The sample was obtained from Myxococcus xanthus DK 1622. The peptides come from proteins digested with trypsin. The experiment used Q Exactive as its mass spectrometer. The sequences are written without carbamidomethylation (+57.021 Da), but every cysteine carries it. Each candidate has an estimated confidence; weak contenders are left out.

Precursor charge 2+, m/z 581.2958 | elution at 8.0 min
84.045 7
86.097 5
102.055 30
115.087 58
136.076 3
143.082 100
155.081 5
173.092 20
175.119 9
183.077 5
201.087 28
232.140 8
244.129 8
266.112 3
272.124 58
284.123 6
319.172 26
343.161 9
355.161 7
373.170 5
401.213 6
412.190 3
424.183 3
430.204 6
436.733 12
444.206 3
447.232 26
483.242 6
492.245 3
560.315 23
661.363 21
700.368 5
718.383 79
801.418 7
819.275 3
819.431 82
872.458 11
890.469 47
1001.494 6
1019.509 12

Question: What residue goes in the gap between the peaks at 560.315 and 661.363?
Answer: It works out to 101.048, which fits threonine (T) (residue mass 101.048).

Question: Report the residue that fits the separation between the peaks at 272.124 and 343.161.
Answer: The gap comes to 71.037. The residue that fits is alanine (A), residue mass 71.037.

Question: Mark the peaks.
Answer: 175.119 is y1 | 232.140 is y2 | 319.172 is y3 | 447.232 is y4 | 560.315 is y5 | 661.363 is y6 | 718.383 is y7 | 819.431 is y8 | 890.469 is y9 | 1019.509 is y10 | 143.082 is b2 | 272.124 is b3 | 343.161 is b4 | 444.206 is b5 | 430.204 is y4-17 | 700.368 is y7-18 | 801.418 is y8-18 | 401.213 is y8-18^2+ | 872.458 is y9-18 | 436.733 is y9-18^2+ | 1001.494 is y10-18 | 115.087 is a2 | 244.129 is a3 | 155.081 is internal AT-18 | 173.092 is internal AT | 183.077 is internal AE-18 | 201.087 is internal AE | 373.170 is internal AEAT | 84.045 is E-18 immonium | 86.097 is L/I immonium | 102.055 is E immonium

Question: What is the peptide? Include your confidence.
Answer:
- AAEATGTLQSGR - 0.99

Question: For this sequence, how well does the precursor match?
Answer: Theory gives m/z 581.2966; the error is then -1.3 ppm.

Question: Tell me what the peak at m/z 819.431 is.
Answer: m/z 819.431 is labelled y8, which refers to the last 8 residues (TGTLQSGR), charge 1+.